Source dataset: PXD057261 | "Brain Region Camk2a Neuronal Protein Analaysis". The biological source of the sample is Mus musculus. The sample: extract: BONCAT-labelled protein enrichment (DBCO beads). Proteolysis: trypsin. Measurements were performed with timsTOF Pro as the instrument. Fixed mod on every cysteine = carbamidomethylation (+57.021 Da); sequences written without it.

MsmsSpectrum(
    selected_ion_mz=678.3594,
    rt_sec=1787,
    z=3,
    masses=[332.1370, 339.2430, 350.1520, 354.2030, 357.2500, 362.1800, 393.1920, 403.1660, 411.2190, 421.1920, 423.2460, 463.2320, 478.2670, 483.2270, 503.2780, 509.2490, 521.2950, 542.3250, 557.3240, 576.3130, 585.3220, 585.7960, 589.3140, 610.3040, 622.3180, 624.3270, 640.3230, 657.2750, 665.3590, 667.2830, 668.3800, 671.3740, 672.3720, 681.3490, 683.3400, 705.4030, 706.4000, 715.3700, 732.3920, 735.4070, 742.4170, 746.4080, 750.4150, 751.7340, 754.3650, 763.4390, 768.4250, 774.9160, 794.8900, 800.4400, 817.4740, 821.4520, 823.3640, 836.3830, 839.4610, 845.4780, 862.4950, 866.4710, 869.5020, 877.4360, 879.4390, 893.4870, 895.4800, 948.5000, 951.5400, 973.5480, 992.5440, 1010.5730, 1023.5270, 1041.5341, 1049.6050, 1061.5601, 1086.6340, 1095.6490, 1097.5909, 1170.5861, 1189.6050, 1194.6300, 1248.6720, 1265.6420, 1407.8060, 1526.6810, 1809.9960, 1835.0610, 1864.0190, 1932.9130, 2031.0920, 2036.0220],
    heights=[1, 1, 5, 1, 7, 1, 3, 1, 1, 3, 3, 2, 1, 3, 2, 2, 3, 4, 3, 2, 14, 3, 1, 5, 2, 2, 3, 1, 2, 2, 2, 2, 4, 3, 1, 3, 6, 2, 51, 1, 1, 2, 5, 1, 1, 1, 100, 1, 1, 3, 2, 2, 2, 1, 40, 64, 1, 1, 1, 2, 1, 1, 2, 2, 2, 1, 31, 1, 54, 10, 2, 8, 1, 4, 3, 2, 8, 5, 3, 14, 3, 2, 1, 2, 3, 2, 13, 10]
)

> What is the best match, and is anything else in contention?
KEDLVFIFW(+15.99)APENAPLK
Probability correct: 90%
Alternatives: none

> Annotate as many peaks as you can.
[(768.4250, "y7"), (845.4780, "b7"), (1023.5270, "y9-H2O"), (732.3920, "b6"), (839.4610, "y8"), (992.5440, "b8"), (585.3220, "b5"), (1265.6420, "b10"), (1041.5341, "y9"), (357.2500, "y3"), (610.3040, "FIFW(+15.99) internal"), (1194.6300, "b9"), (750.4150, "y7-H2O"), (350.1520, "FW(+15.99) internal"), (542.3250, "y5"), (423.2460, "b7++"), (585.7960, "y10-H2O++"), (671.3740, "y6"), (624.3270, "b10-H2O++"), (622.3180, "PENAPL internal"), (821.4520, "y8-H2O"), (1170.5861, "y10-H2O"), (715.3700, "b6-NH3"), (463.2320, "IFW(+15.99) internal"), (794.8900, "b13-NH3++")]

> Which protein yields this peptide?
Cofilin-1 (Cfl1, P18760), residues 96 to 112.

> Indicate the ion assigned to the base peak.
The peak at m/z 768.4250 is the ion y7, which here means the last 7 residues (PENAPLK), charge 1+.